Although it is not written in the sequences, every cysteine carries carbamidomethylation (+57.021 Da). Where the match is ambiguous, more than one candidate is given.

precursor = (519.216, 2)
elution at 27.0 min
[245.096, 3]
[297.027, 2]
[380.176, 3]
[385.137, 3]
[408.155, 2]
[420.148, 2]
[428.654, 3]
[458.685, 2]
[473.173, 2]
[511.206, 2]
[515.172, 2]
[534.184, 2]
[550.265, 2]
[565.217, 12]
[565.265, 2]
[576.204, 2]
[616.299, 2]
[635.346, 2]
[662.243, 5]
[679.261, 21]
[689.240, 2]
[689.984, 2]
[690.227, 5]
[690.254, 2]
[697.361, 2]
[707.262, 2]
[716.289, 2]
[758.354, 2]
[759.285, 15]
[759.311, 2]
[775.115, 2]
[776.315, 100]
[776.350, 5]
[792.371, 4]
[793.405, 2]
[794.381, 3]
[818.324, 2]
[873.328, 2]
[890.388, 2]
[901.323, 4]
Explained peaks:
b2-NH3: 245.096
y3: 565.217
y4-NH3: 662.243
y4: 679.261
y5-NH3: 759.285
y5: 776.315
y6-NH3: 873.328
Possible peptides:
* FNPNFY[Phospho]R | 99%
Modified residues: phosphorylation on Y6
Formula: C46H61N12O14P
Share of listed intensity explained: 66%
Bond coverage: 3 of 6
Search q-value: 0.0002
Protein match: Ubiquitin-conjugating enzyme E2 Z (UBE2Z, Q9H832)
Residues: 177-183
Protein's organism: Homo sapiens

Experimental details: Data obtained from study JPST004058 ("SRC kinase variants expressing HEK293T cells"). The biological source of the sample is Homo sapiens. Proteins were proteolysed with trypsin.